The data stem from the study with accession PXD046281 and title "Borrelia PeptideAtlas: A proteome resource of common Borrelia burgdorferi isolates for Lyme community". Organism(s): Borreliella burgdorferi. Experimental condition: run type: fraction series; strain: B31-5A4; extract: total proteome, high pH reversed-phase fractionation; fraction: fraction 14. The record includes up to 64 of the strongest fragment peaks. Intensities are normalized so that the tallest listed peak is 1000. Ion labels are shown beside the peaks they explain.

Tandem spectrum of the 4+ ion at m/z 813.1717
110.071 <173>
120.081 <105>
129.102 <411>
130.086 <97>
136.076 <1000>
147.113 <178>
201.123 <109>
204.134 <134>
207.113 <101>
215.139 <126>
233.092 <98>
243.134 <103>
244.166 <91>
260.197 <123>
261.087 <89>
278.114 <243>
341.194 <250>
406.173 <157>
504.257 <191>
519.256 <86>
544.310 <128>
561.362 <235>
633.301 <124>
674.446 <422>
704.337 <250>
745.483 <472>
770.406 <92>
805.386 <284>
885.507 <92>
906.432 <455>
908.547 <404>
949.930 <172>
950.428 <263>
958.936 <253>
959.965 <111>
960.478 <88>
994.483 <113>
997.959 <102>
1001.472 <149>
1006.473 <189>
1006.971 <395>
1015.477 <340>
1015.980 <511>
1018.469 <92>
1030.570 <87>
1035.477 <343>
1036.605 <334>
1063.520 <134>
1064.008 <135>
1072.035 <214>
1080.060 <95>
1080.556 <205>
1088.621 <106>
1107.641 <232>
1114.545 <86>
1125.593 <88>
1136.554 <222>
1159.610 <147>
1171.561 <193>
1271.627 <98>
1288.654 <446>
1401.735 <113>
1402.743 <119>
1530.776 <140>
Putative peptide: none found
Measured neutral mass: 3248.658 Da